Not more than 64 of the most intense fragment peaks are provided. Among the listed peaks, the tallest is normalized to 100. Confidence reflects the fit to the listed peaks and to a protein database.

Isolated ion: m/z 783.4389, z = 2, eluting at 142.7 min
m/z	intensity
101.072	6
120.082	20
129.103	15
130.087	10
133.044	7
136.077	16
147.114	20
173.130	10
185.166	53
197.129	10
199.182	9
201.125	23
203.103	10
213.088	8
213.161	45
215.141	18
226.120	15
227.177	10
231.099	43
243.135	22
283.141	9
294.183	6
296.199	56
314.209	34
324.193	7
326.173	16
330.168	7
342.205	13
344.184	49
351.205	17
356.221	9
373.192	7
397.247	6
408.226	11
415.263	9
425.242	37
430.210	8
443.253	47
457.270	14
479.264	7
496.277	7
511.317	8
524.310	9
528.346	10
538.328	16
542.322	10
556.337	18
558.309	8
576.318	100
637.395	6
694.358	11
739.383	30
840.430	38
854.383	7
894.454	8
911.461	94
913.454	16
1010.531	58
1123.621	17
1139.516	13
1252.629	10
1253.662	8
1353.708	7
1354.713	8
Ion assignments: [(101.072, "immonium Q"), (120.082, "immonium F"), (129.103, "y1-H2O"), (130.087, "y1-NH3"), (136.077, "immonium Y"), (147.114, "y1"), (185.166, "a2"), (197.129, "internal LT-H2O"), (203.103, "internal TQ(deam)-CO"), (213.088, "internal TQ(deam)-H2O"), (213.161, "b2"), (215.141, "internal LT"), (226.120, "internal PQ"), (231.099, "internal TQ(deam)"), (243.135, "internal Q(deam)L"), (283.141, "internal PQG"), (294.183, "y2"), (296.199, "b3-H2O"), (314.209, "b3"), (326.173, "internal LTQ(deam)-H2O"), (342.205, "internal Q(deam)LV"), (344.184, "internal LTQ(deam)"), (351.205, "y3"), (425.242, "b4-H2O"), (430.210, "internal PQGF"), (443.253, "b4"), (457.270, "internal LTQ(deam)L"), (479.264, "y4"), (528.346, "a5"), (538.328, "b5-H2O"), (556.337, "b5"), (576.318, "y5"), (637.395, "b6-H2O"), (739.383, "y6"), (840.430, "y7"), (911.461, "y8"), (1010.531, "y9"), (1123.621, "y10"), (1353.708, "y12"), (1354.713, "y12 M+1")]
Possible peptides:
- VLTQ(deam)LVATYPQGFK | 99%
Elemental formula: C74H116N16O21
Monoisotopic mass: 1564.8501 Da
Share of listed intensity explained: 82%
From protein: Cytochrome P450 4F2 (CYP4F2, P78329)
Protein positions: 76-89
Protein's organism: Homo sapiens
Observed mass: 1564.863 Da

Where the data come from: Source species: Homo sapiens. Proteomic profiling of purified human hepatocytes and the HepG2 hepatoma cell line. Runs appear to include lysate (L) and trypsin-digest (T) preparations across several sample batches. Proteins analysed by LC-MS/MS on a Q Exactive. Conditions of this sample: method: Q Exactive, LC-MS/MS. Enzymatic digestion was performed using trypsin. The fragmentation method was HCD.